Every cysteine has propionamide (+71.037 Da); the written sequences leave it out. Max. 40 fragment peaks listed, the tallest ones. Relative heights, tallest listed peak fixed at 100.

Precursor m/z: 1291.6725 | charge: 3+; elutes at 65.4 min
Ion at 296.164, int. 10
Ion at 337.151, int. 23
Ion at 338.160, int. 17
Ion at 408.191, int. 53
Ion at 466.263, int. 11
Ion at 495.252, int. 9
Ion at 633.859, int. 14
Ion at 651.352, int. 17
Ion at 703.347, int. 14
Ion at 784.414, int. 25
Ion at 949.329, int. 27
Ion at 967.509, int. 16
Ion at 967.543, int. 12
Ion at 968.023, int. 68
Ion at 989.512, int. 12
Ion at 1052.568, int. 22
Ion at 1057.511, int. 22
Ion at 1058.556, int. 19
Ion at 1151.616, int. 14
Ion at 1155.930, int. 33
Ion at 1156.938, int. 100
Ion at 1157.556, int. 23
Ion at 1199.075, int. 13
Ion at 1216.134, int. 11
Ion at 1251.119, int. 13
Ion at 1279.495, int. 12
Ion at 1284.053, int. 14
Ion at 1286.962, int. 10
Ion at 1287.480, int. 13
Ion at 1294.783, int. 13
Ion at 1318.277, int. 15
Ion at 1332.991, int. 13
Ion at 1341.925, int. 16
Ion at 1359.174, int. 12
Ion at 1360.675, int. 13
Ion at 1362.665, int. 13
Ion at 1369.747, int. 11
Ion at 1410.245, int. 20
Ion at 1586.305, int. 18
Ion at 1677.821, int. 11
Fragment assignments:
m/z 337.151: b(3)
m/z 408.191: b(4)
m/z 633.859: y(10)++
m/z 703.347: b(7)
m/z 967.509: y(17)++
m/z 1052.568: y(19)++
m/z 1157.556: b(11)
m/z 1216.134: y(22)++
Proposed peptides: {"[Gln->pyro-Glu]-QPQAPPTPQQTPSTQAQGLPAQAQATPQHQQQLFLK": "60%"}

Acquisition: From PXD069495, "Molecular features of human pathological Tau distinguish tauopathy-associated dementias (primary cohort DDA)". The biological material was derived from Homo sapiens. Conditions of this sample: material: cerebral cortex; clinical group: chronic traumatic encephalopathy; extract: sarkosyl-insoluble fraction. The peptides come from proteins digested with trypsin. Instrument = timsTOF Pro.